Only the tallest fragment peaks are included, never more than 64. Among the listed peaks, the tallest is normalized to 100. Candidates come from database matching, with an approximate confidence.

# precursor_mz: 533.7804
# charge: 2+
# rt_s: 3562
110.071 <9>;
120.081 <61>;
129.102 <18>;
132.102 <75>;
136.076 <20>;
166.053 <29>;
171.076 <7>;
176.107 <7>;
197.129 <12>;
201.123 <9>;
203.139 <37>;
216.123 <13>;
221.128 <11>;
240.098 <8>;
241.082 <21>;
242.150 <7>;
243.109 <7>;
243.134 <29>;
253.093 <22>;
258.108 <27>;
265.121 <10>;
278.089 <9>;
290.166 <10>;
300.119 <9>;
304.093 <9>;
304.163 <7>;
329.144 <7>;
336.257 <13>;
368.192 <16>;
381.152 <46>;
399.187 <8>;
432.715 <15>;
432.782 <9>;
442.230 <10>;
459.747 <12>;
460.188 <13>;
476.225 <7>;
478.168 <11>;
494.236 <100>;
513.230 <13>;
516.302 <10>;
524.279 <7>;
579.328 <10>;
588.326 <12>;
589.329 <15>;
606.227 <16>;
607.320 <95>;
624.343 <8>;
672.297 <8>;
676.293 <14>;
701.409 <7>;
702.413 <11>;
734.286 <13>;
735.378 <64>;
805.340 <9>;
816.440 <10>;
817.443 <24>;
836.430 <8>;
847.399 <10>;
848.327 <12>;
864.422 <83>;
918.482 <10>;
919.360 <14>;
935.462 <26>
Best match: DHQLIQEAL (almost certain)
Modifications: none | Order taken from the database: D1-H2
Fragment annotation: 132.102 = y1 +L, 203.139 = y2 +A, 253.093 = b2 +DH, 381.152 = b3 +Q, 494.236 = b4 +L, 607.320 = b5 +I, 304.163 = b5 2+, 735.378 = b6 +Q, 368.192 = b6 2+, 864.422 = b7 +E, 432.715 = b7 2+, 935.462 = b8 +A, 442.230 = y4-H2O, 476.225 = b4-H2O, 847.399 = b7-NH3, 579.328 = a5, 836.430 = a7, 240.098 = internal-QE-H2O, 242.150 = internal-QL, 258.108 = internal-QE, 329.144 = internal-QEA, 110.071 = H immonium

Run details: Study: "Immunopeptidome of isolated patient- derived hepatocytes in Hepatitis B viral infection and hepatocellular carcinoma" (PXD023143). In terms of species, the sample is from Homo sapiens. Recorded for this sample: extract: HLA-I bound peptides (immunoprecipitation). Was there a digestion step? No, the peptides were measured without protease treatment. Spectra from Orbitrap Fusion Lumos, fragmentation method HCD.